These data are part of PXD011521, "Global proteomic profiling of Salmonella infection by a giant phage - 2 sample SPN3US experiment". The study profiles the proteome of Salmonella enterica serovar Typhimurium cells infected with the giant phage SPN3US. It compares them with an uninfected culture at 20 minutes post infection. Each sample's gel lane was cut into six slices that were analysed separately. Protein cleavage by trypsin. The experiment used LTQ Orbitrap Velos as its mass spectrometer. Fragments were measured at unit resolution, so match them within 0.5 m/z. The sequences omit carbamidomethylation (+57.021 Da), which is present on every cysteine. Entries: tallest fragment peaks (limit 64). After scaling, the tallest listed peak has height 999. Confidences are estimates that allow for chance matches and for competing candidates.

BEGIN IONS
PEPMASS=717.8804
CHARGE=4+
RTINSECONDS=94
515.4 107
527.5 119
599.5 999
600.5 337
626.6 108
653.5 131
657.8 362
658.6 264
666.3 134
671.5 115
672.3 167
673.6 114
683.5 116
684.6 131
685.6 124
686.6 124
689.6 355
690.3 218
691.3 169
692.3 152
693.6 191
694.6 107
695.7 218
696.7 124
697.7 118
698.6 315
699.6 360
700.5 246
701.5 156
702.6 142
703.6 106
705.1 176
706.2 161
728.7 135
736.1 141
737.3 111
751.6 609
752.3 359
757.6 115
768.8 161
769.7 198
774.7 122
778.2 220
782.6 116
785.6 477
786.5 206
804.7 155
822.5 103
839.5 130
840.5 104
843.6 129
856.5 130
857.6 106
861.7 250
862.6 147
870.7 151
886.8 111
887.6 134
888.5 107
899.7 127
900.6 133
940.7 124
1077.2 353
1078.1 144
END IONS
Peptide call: KLDAVVEDCVNAVGVDLNTASVPLLTR
Match confidence: highly likely, 90%
Lower-ranked matches: nothing close
Modifications: only the fixed ones
Chemical formula: C123H210N34O42S
Precursor error: -4.8 ppm
Backbone bonds with an ion: 10 of 26
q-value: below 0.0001
Neutral mass: 2867.492 Da
Order taken from the database: K1-V5, E7-A12, V15-L17, N18-T19, P23-R27
Annotated peaks:
  527.5 b5
  599.5 y5
  600.5 y5 M+1
  626.6 b6
  657.8 b12++
  698.6 y6
  728.7 y14++
  736.1 b14++
  778.2 y15++
  785.6 y7
  786.5 y7 M+1
  856.5 y8
  870.7 y17++ or b8
  899.7 b17++
  1077.2 b21-H2O++